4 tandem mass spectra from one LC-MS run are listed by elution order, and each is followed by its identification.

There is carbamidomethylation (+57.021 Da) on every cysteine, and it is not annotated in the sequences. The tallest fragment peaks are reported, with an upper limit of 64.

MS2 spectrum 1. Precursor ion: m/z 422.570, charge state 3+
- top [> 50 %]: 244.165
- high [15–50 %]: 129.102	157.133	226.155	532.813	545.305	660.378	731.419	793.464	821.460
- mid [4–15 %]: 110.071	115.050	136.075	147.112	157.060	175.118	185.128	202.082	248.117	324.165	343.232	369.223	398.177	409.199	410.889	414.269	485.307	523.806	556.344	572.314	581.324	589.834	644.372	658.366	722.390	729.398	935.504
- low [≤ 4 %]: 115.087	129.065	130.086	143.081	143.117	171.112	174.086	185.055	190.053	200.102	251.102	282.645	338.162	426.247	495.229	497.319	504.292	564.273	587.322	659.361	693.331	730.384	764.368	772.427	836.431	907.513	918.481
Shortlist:
1. SNGRPPTAAAVPK	confident, 99%
Matched intensity: 50% | Organism: Homo sapiens
Identified fragments:
244.165,y2
532.813,y11++
129.102,y1-H2O
226.155,y2-H2O
398.177,b4-NH3
147.112,y1
485.307,y5
556.344,y6
202.082,b2
343.232,y3
414.269,y4
589.834,y12++
248.117,b5-NH3++
581.324,y12-NH3++
523.806,y11-H2O++
143.117,int. AV-CO
693.331,b7-NH3
130.086,y1-NH3
495.229,b5-NH3
185.055,b2-NH3
115.087,int. AA-CO
171.112,int. AV
143.081,int. AA
426.247,y9++
764.368,b8-NH3
174.086,a2

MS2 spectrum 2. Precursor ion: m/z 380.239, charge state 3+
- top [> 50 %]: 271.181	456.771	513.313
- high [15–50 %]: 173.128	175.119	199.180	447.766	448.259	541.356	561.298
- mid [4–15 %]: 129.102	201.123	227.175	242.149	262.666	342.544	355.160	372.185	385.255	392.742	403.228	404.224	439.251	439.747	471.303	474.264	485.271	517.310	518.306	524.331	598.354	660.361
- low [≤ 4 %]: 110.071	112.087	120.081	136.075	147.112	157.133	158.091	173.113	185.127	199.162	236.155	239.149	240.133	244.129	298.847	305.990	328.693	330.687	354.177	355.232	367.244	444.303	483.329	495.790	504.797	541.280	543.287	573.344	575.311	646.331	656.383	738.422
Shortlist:
1. IIQKDPLRR	confident, 99%
Matched intensity: 69% | Organism: Homo sapiens
Identified fragments:
271.181,y4++
456.771,y7++
513.313,y8++
199.180,a2
541.356,y4
175.119,y1
448.259,y7-NH3++
447.766,y7-H2O++
392.742,y6++
372.185,int. QKD
598.354,b5
485.271,int. IQKD
227.175,b2
524.331,y4-NH3
262.666,y4-NH3++
242.149,int. IQ
342.544,y8+++
367.244,int. PLR
656.383,y5
328.693,y5++
504.797,y8-NH3++
112.087,immonium R-NH3
483.329,b4
444.303,y3
158.091,y1-NH3
244.129,int. KD
355.232,b3

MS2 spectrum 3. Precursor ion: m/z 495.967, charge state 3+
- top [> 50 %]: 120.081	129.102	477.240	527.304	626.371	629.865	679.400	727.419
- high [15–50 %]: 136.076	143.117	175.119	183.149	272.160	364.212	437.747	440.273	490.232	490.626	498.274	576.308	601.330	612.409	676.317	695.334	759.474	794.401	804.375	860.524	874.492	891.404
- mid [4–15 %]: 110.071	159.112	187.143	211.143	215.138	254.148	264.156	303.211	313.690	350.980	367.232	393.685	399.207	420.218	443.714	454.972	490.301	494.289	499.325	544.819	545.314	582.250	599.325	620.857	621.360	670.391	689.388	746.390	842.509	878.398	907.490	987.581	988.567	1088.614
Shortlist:
1. KVGITLFTVSHRK	confident, 99%
Matched intensity: 60% | Organism: Homo sapiens
Identified fragments:
129.102,y1-H2O
527.304,y4
727.419,y6
629.865,y11++
120.081,immonium F
626.371,y5
679.400,y12++
874.492,y7
612.409,b6
759.474,b7
440.273,y3
437.747,y7++
272.160,int. GIT
364.212,y6++
860.524,b8
987.581,y8
264.156,y4++
544.819,y9++
1088.614,y9
621.360,y11-NH3++
215.138,int. IT
670.391,b12++
842.509,b8-H2O
110.071,immonium H
187.143,int. IT-CO
494.289,y8++
254.148,int. GIT-H2O
303.211,y2
620.857,y11-H2O++
313.690,y5++
211.143,b2-NH3
499.325,b5

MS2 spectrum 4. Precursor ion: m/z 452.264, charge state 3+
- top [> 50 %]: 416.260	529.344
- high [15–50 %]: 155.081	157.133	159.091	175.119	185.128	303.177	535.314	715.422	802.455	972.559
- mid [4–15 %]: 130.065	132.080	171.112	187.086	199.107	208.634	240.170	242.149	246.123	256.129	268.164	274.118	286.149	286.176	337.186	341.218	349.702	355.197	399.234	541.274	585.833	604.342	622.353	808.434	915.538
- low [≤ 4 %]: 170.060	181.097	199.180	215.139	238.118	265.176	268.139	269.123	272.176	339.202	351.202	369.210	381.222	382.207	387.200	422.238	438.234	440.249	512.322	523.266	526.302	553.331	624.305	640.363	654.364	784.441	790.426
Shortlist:
1. ALTPGLSWLLQR	confident, 99%
Matched intensity: 88% | Organism: Homo sapiens
Identified fragments:
416.260,y3
529.344,y4
157.133,a2
159.091,immonium W
802.455,y6
303.177,y2
185.128,b2
715.422,y5
972.559,y8
535.314,y9++
175.119,y1
155.081,int. PG
268.164,b3-H2O
622.353,b7-H2O
286.176,b3
286.149,y2-NH3
808.434,b8-H2O
274.118,int. SW
355.197,int. PGLS
915.538,y7
541.274,int. PGLSW
349.702,y5-NH3++
256.129,int. TPG
171.112,int. GL
199.107,int. TP
399.234,y3-NH3
246.123,int. SW-CO
208.634,y3++
242.149,int. LQ
585.833,y10++
422.238,b5-H2O
238.118,int. TPG-H2O
265.176,y4++
526.302,y9-H2O++
440.249,b5
512.322,y4-NH3
553.331,b6
181.097,int. TP-H2O
215.139,int. LT
784.441,y6-H2O
369.210,int. LTPG
387.200,int. LSW
640.363,b7

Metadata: The sample was sourced from Homo sapiens. For digestion, trypsin was used. Fragmentation technique: HCD.